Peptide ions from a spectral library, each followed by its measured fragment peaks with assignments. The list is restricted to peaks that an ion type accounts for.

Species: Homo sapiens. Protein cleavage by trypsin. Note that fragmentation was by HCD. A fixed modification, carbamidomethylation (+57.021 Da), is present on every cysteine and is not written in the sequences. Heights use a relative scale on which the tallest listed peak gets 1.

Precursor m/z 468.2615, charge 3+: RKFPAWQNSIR
moz 120.081; relInt 0.075; id F immonium
moz 141.102; relInt 0.077; id internal PA-CO
moz 157.108; relInt 0.041; id y(1)-H2O
moz 158.093; relInt 0.074; id y(1)-NH3
moz 159.092; relInt 0.641; id W immonium
moz 169.097; relInt 0.059; id internal PA
moz 175.119; relInt 0.306; id y(1)
moz 207.634; relInt 0.083; id b(3)-H2O++
moz 265.166; relInt 0.120; id b(4)++
moz 268.177; relInt 0.040; id b(2)-NH3
moz 271.177; relInt 0.055; id y(2)-NH3
moz 285.203; relInt 0.069; id b(2)
moz 288.203; relInt 0.070; id y(2)
moz 300.167; relInt 0.084; id y(5)-H2O++
moz 300.685; relInt 0.181; id b(5)++
moz 358.209; relInt 0.045; id y(3)-NH3
moz 375.236; relInt 0.226; id y(3)
moz 393.726; relInt 0.225; id b(6)++
moz 404.276; relInt 0.132; id a(3)
moz 432.272; relInt 0.196; id b(3)
moz 449.241; relInt 0.039; id b(7)-NH3++
moz 457.753; relInt 0.066; id b(7)++
moz 462.586; relInt 0.207; id precursor-NH3+++
moz 472.250; relInt 0.163; id y(4)-NH3
moz 489.278; relInt 1.000; id y(4)
moz 572.367; relInt 0.369; id a(5)
moz 599.321; relInt 0.123; id y(5)-H2O
moz 600.307; relInt 0.363; id y(5)-NH3
moz 600.367; relInt 0.281; id b(5)
moz 617.335; relInt 0.966; id y(5)
moz 758.446; relInt 0.141; id a(6)
moz 786.434; relInt 0.128; id b(6)
moz 803.416; relInt 0.532; id y(6)
moz 857.429; relInt 0.062; id y(7)-NH3
moz 874.450; relInt 0.117; id y(7)
Reliability: secure

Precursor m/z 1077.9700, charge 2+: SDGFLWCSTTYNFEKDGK
moz 120.081; relInt 0.833; id F immonium
moz 129.102; relInt 0.459; id y(1)-H2O
moz 130.086; relInt 0.086; id y(1)-NH3
moz 133.043; relInt 0.089; id C(cam) immonium
moz 136.076; relInt 0.097; id Y immonium
moz 147.113; relInt 0.119; id y(1)
moz 159.092; relInt 0.507; id W immonium
moz 175.072; relInt 0.091; id a(2)
moz 177.102; relInt 0.324; id internal GF-CO
moz 203.066; relInt 0.400; id b(2)
moz 204.134; relInt 0.341; id y(2)
moz 205.097; relInt 0.145; id internal GF
moz 260.088; relInt 1.000; id b(3)
moz 262.118; relInt 0.101; id internal NF
moz 272.175; relInt 0.113; id internal LW-CO
moz 278.113; relInt 0.094; id internal YN
moz 300.171; relInt 0.172; id internal LW
moz 318.181; relInt 0.130; id internal GFL
moz 319.160; relInt 0.335; id y(3)
moz 320.125; relInt 0.222; id internal DGF
moz 347.116; relInt 0.115; id internal WC
moz 373.173; relInt 0.089; id internal EKD
moz 379.161; relInt 0.916; id a(4)
moz 389.145; relInt 0.221; id b(4)-H2O
moz 391.160; relInt 0.097; id internal NFE
moz 407.156; relInt 0.462; id b(4)
moz 447.260; relInt 0.394; id y(4)
moz 492.246; relInt 0.237; id a(5)
moz 502.229; relInt 0.206; id b(5)-H2O
moz 520.239; relInt 0.277; id b(5)
moz 558.289; relInt 0.120; id y(5)-H2O
moz 576.300; relInt 0.252; id y(5)
moz 706.319; relInt 0.132; id b(6)
moz 723.366; relInt 0.282; id y(6)
moz 820.387; relInt 0.091; id y(7)-NH3
moz 837.410; relInt 0.301; id y(7)
moz 1000.472; relInt 0.228; id y(8)
moz 1101.523; relInt 0.162; id y(9)
moz 1202.571; relInt 0.131; id y(10)
moz 1289.601; relInt 0.256; id y(11)
moz 1449.631; relInt 0.222; id y(12)
moz 1635.715; relInt 0.101; id y(13)
Reliability: probable

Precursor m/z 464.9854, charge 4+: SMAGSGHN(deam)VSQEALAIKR
moz 129.066; relInt 0.055; id internal AG
moz 157.134; relInt 0.072; id internal AL-CO
moz 175.119; relInt 0.256; id y(1)
moz 185.129; relInt 0.070; id internal AL
moz 191.085; relInt 1.000; id a(2)
moz 216.098; relInt 0.066; id internal SQ
moz 219.080; relInt 0.377; id b(2)
moz 244.171; relInt 0.108; id y(4)++
moz 300.713; relInt 0.161; id y(5)++
moz 303.214; relInt 0.133; id y(2)
moz 336.233; relInt 0.141; id y(6)++
moz 391.748; relInt 0.046; id y(7)-H2O++
moz 416.298; relInt 0.306; id y(3)
moz 455.776; relInt 0.047; id y(8)-H2O++
moz 475.261; relInt 0.056; id y(13)+++
moz 487.340; relInt 0.841; id y(4)
moz 504.272; relInt 0.059; id y(14)+++
moz 508.298; relInt 0.068; id y(9)++
moz 523.279; relInt 0.221; id y(15)+++
moz 546.958; relInt 0.611; id y(16)+++
moz 600.420; relInt 0.704; id y(5)
moz 615.348; relInt 0.075; id y(11)++
moz 671.454; relInt 0.504; id y(6)
moz 683.877; relInt 0.046; id y(12)++
moz 684.381; relInt 0.047; id y(12)++ iso1
moz 784.417; relInt 0.052; id y(15)++
moz 800.499; relInt 0.286; id y(7)
moz 1015.594; relInt 0.046; id y(9)
Reliability: secure

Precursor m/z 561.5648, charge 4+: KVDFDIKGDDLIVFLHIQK
moz 110.071; relInt 0.276; id H immonium
moz 120.080; relInt 0.886; id F immonium
moz 129.102; relInt 1.000; id y(1)-H2O
moz 130.086; relInt 0.138; id y(1)-NH3
moz 147.112; relInt 0.210; id y(1)
moz 201.123; relInt 0.102; id internal DI-CO
moz 223.154; relInt 0.106; id internal LH-CO
moz 229.117; relInt 0.063; id internal DI
moz 251.149; relInt 0.357; id internal LH
moz 257.159; relInt 0.119; id y(2)-H2O
moz 258.143; relInt 0.164; id y(2)-NH3
moz 263.159; relInt 0.064; id y(4)++
moz 275.170; relInt 0.113; id y(2)
moz 288.082; relInt 0.096; id internal GDD
moz 315.201; relInt 0.058; id a(3)
moz 343.196; relInt 0.058; id b(3)
moz 364.230; relInt 0.132; id internal LHI
moz 378.128; relInt 0.111; id internal DFD
moz 388.256; relInt 0.223; id y(3)
moz 393.236; relInt 0.101; id y(6)++
moz 398.215; relInt 0.299; id internal FLH
moz 401.165; relInt 0.104; id internal GDDL
moz 497.285; relInt 0.165; id internal VFLH
moz 509.758; relInt 0.054; id b(9)++
moz 511.302; relInt 0.147; id internal FLHI
moz 525.312; relInt 0.337; id y(4)
moz 567.276; relInt 0.214; id b(10)++
moz 588.270; relInt 0.113; id b(5)-NH3
moz 605.287; relInt 0.212; id b(5)
moz 615.296; relInt 0.061; id b(11)-NH3++
moz 623.817; relInt 0.123; id b(11)++
moz 624.319; relInt 0.145; id b(11)++ iso1
moz 638.398; relInt 0.237; id y(5)
moz 680.362; relInt 0.111; id b(12)++
moz 718.372; relInt 0.136; id b(6)
moz 763.437; relInt 0.110; id y(13)++
moz 785.461; relInt 0.467; id y(6)
moz 884.534; relInt 0.355; id y(7)
Reliability: secure

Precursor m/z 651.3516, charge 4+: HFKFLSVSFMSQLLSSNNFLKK
moz 101.071; relInt 0.202; id Q immonium
moz 104.053; relInt 0.144; id M immonium
moz 110.072; relInt 0.305; id H immonium
moz 120.081; relInt 1.000; id F immonium
moz 129.102; relInt 0.422; id y(1)-H2O
moz 130.087; relInt 0.089; id y(1)-NH3
moz 147.113; relInt 0.166; id y(1)
moz 159.112; relInt 0.108; id internal SV-CO
moz 173.128; relInt 0.163; id internal LS-CO
moz 183.113; relInt 0.116; id internal LS-H2O
moz 187.108; relInt 0.096; id internal SV
moz 201.123; relInt 0.184; id internal LS
moz 216.098; relInt 0.107; id internal SQ
moz 423.238; relInt 0.096; id internal FKF
moz 469.258; relInt 0.141; id y(8)++
moz 525.800; relInt 0.091; id y(9)++
moz 547.296; relInt 0.109; id b(9)++
moz 656.334; relInt 0.128; id b(11)++
moz 689.889; relInt 0.158; id y(12)++
moz 711.355; relInt 0.161; id b(12)-H2O++
moz 720.359; relInt 0.255; id b(12)++
moz 742.400; relInt 0.100; id b(6)-H2O
moz 755.408; relInt 0.171; id y(13)++
moz 828.938; relInt 0.112; id y(14)++
moz 829.442; relInt 0.152; id y(14)++ iso1
moz 850.477; relInt 0.205; id y(7)
moz 872.458; relInt 0.305; id y(15)++
moz 937.510; relInt 0.609; id y(8)
moz 1050.599; relInt 0.253; id y(9)
moz 1163.670; relInt 0.085; id y(10)
Reliability: secure

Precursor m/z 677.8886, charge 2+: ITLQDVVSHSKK
moz 101.072; relInt 0.293; id Q immonium
moz 110.072; relInt 0.433; id H immonium
moz 129.103; relInt 0.998; id y(1)-H2O
moz 130.087; relInt 0.281; id y(1)-NH3
moz 147.113; relInt 0.461; id y(1)
moz 187.144; relInt 0.706; id a(2)
moz 197.129; relInt 0.502; id b(2)-H2O
moz 215.139; relInt 0.741; id b(2)
moz 242.150; relInt 0.237; id internal LQ
moz 244.093; relInt 0.191; id internal QD
moz 310.213; relInt 0.440; id b(3)-H2O
moz 362.240; relInt 0.173; id y(3)
moz 458.226; relInt 0.107; id internal TLQD
moz 499.300; relInt 0.226; id y(4)
moz 505.275; relInt 0.191; id y(9)-H2O++
moz 505.770; relInt 0.097; id y(9)-NH3++
moz 514.279; relInt 0.204; id y(9)++
moz 553.304; relInt 0.219; id b(5)-H2O
moz 570.823; relInt 0.667; id y(10)++
moz 586.331; relInt 0.467; id y(5)
moz 621.348; relInt 0.598; id y(11)++
moz 668.882; relInt 0.217; id precursor-H2O++
moz 685.401; relInt 0.474; id y(6)
moz 784.467; relInt 0.374; id y(7)
moz 899.496; relInt 1.000; id y(8)
moz 1010.531; relInt 0.311; id y(9)-NH3
moz 1027.554; relInt 0.744; id y(9)
moz 1140.638; relInt 0.462; id y(10)
moz 1241.681; relInt 0.189; id y(11)
Reliability: secure